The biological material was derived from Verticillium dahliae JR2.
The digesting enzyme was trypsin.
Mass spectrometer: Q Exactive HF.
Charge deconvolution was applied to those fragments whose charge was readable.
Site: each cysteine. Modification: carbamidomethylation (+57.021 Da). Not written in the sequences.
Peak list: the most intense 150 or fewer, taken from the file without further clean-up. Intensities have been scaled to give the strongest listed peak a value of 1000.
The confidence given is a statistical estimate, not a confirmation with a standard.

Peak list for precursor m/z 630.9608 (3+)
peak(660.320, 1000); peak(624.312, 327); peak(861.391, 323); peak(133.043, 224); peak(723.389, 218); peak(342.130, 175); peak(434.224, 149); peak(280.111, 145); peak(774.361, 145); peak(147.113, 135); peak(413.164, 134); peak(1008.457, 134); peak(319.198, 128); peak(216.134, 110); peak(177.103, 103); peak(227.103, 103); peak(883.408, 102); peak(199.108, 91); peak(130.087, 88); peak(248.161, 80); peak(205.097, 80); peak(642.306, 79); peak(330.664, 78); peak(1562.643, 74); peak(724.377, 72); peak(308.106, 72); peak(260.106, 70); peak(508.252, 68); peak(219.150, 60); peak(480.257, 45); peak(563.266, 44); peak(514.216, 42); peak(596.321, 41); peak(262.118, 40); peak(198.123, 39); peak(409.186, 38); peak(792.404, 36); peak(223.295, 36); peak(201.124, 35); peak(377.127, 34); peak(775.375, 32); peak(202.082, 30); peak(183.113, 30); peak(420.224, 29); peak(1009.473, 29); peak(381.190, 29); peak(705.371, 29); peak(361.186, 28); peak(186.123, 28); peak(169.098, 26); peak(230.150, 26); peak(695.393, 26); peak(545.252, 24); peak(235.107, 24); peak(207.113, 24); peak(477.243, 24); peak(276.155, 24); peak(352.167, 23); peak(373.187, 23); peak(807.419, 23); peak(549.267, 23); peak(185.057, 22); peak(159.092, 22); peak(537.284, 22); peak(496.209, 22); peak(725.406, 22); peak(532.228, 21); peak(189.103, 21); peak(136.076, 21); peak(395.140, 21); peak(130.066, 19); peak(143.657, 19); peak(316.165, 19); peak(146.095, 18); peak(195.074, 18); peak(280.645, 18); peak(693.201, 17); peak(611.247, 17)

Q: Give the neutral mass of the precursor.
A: 1889.861 Da, which is the difference m/z − 1.00728 multiplied by 3.

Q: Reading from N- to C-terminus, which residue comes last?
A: K (lysine).

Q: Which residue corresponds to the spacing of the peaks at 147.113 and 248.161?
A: Observed 101.048, residue mass 101.048, matched to threonine (T).

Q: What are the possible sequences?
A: SKGFGFVCFSNPEDATK (0.99)

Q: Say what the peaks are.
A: 147.11 -> y1 +K, 248.16 -> y2 +T, 319.20 -> y3 +A, 434.22 -> y4 +D, 563.27 -> y5 +E, 660.32 -> y6 +P, 330.66 -> y6²⁺, 774.36 -> y7 +N, 861.39 -> y8 +S, 1008.46 -> y9 +F, 216.13 -> b2 +SK, 420.22 -> b4 +GF, 477.24 -> b5 +G, 624.31 -> b6 +F, 723.39 -> b7 +V, 883.41 -> b8 +C, 130.09 -> y1-NH3, 230.15 -> y2-H2O, 545.25 -> y5-H2O, 642.31 -> y6-H2O, 198.12 -> b2-H2O, 199.11 -> b2-NH3, 705.37 -> b7-H2O, 596.32 -> a6, 177.10 -> int GF-CO, 186.12 -> int KG, 202.08 -> int SN, 205.10 -> int GF, 207.11 -> int FS-CO, 227.10 -> int PE, 235.11 -> int FS, 260.11 -> int VC, 262.12 -> int GFG, 280.11 -> int CF-CO, 308.11 -> int CF, 342.13 -> int PED, 352.17 -> int FGF, 377.13 -> int CFS-H2O, 395.14 -> int CFS, 409.19 -> int GFGF, 413.16 -> int PEDA, 514.22 -> int PEDAT, 133.04 -> C(cam) immonium